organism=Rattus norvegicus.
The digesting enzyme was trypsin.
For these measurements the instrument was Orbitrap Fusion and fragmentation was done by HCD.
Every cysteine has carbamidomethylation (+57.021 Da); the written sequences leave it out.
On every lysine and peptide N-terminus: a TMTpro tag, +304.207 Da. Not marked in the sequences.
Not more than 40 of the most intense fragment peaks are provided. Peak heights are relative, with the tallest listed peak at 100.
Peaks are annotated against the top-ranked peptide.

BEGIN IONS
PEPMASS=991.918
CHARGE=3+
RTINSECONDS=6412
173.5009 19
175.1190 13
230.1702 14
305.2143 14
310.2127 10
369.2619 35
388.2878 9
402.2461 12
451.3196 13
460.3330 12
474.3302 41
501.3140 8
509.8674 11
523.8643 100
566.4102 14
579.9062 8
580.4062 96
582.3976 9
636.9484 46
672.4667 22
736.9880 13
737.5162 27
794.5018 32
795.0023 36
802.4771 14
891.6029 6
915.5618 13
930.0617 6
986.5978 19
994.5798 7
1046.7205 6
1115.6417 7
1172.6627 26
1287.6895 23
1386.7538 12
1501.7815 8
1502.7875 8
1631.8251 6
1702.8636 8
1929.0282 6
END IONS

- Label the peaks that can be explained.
  175.1190: y_1 +R; 402.2461: y_3 +LN; 501.3140: y_4 +V; 802.4771: y_7 +STL; 915.5618: y_8 +L; 986.5978: y_9 +A; 1115.6417: y_10 +E; 1172.6627: y_11 +G; 1287.6895: y_12 +D; 1386.7538: y_13 +V; 1501.7815: y_14 +D; 737.5162: b_1 +K; 369.2619: b_1^2; 474.3302: b_3^2 +PL; 1046.7205: b_4 +V; 523.8643: b_4^2; 580.4062: b_5^2 +I; 636.9484: b_6^2 +I; 672.4667: b_7^2 +A; 736.9880: b_8^2 +E; 794.5018: b_9^2 +D; 930.0617: b_12^2 +VDG; 994.5798: b_13^2 +E; 310.2127: PLV internal; 305.2143: tag ion; 795.0023: b_9^2 isotope; 1502.7875: y_14 isotope

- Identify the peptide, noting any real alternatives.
  KPLVIIAEDVDGEALSTLVLNR
P(correct): 99%

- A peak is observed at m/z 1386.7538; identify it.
  The signal at m/z 1386.7538 corresponds to y_13, namely the last 13 residues (VDGEALSTLVLNR), charge 1+.